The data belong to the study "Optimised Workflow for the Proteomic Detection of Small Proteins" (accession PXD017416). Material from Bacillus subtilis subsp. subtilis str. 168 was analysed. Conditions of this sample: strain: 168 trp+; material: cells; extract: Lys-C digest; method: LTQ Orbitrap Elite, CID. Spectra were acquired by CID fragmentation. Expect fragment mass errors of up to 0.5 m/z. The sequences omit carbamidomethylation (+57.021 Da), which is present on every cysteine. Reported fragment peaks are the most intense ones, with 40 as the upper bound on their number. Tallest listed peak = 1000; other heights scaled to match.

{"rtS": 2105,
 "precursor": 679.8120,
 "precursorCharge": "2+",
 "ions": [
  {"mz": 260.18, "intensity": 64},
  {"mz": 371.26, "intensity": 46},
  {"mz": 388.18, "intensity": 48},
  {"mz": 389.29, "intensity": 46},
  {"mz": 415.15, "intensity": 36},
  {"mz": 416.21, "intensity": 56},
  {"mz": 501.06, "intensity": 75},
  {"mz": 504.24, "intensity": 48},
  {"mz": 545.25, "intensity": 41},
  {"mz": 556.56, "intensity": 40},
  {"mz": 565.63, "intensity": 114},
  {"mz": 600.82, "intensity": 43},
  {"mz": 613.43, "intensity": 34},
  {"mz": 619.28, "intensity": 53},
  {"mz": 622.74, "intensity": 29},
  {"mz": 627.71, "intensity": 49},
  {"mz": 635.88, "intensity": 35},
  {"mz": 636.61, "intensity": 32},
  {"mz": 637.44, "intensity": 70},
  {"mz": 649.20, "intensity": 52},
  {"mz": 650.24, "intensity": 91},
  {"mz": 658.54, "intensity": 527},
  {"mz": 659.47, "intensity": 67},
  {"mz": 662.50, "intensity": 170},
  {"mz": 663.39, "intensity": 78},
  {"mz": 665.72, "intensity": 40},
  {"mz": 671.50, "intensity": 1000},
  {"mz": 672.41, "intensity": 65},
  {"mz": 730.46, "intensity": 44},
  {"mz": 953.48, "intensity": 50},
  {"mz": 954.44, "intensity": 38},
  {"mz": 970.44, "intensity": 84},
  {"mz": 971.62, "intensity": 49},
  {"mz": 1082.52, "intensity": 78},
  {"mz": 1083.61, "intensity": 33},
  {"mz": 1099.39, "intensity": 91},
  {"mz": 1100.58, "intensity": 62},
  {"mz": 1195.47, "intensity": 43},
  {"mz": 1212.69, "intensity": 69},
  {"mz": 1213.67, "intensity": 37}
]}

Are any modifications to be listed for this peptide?
Yes, this peptide has carbamylation on the N-terminus.

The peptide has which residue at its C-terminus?
Lysine [K].

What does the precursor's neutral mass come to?
That works out to 1357.609 Da: (m/z − 1.00728) × 2.

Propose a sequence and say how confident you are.
  [+43.0058]-ADENRPEDEIK - 0.90

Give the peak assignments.
260.18 y2 | 504.24 y4 | 730.46 y6 | 565.63 y9 2+ | 622.74 y10 2+ | 970.44 b8 | 1099.39 b9 | 371.26 y3-H2O | 953.48 b8-NH3 | 1082.52 b9-NH3 | 1195.47 b10-NH3 | 954.44 b8-NH3 isotope | 971.62 b8 isotope | 1083.61 b9-NH3 isotope | 1100.58 b9 isotope

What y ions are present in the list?
y2, y4, y6, y9 and y10.